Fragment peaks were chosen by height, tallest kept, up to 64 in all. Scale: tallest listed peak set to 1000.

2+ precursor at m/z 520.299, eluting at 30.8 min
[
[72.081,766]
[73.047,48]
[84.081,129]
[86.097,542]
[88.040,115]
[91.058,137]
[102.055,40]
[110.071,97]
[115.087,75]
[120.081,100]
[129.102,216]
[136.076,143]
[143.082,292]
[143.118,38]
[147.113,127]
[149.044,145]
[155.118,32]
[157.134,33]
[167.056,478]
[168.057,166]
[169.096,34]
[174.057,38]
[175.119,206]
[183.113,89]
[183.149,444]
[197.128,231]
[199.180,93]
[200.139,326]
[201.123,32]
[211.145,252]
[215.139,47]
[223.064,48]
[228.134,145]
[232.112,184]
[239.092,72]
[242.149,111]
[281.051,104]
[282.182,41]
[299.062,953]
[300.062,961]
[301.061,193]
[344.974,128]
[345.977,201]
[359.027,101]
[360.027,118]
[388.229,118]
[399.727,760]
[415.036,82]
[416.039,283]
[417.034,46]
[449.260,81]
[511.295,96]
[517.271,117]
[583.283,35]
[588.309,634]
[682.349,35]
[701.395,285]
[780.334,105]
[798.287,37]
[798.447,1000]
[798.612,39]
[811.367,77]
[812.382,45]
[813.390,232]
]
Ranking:
#1 AAVPLAEAAAR | confident, 99%
Modified residues: none
Bonds covered: 7 of 10
Protein match: Proline--tRNA ligase (proS, Q0RBM4)
Protein positions: 366-376
Neutral mass: 1038.583 Da
Stretches of unproven order: none
Annotation: y1 at 175.119 | y4 at 388.229 | y5 at 517.271 | y6 at 588.309 | y7 at 701.395 | y8 at 798.447 | y8++ at 399.727 | y9++ at 449.260 | b2 at 143.082 | b3 at 242.149 | a2 at 115.087 | p-H2O++ at 511.295 | internal PLA at 282.182 | Imm-V at 72.081 | Imm-L/I at 86.097 | Imm-E at 102.055

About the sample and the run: This sample is of Frankia alni origin. Experimental condition: strain: ACN14a. The peptides come from proteins digested with trypsin. Run on Q Exactive HF.